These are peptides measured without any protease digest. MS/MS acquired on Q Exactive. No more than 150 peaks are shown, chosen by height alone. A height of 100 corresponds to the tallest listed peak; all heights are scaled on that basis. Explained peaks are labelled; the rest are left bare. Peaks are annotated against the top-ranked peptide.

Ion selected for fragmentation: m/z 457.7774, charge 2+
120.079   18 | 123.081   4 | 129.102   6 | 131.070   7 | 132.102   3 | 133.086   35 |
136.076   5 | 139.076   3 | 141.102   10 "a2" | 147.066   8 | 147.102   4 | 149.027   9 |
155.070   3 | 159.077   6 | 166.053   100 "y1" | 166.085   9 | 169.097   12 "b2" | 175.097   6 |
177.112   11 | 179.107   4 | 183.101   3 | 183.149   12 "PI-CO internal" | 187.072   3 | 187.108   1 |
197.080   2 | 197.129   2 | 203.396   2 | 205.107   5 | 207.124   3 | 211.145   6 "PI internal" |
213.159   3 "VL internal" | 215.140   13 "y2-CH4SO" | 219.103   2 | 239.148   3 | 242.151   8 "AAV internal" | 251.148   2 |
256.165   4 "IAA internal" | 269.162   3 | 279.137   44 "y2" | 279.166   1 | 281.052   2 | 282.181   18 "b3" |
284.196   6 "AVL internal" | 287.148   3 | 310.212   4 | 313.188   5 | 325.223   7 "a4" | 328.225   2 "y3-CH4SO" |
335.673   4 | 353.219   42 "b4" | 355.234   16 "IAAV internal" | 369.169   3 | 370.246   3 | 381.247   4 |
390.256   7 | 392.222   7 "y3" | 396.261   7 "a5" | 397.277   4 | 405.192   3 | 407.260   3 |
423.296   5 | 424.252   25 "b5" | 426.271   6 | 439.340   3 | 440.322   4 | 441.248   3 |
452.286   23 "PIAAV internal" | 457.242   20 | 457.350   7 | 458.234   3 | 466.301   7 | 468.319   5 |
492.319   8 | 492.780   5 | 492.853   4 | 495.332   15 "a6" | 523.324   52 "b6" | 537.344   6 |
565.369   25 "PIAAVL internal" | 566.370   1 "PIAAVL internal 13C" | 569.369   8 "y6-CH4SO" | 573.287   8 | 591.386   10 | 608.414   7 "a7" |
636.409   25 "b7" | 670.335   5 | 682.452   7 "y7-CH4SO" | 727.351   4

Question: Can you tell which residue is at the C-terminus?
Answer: M, that is, methionine.

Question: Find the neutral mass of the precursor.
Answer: 913.540 Da [(m/z − 1.00728) × 2].

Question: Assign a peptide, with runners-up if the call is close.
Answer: APIAAVLLM[Oxidation] (confidence 95%)

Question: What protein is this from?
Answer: TBC1 domain family member 10A (TBC1D10A, Q9BXI6), residues 200 to 208.

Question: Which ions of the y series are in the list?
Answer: y1, y2 and y3.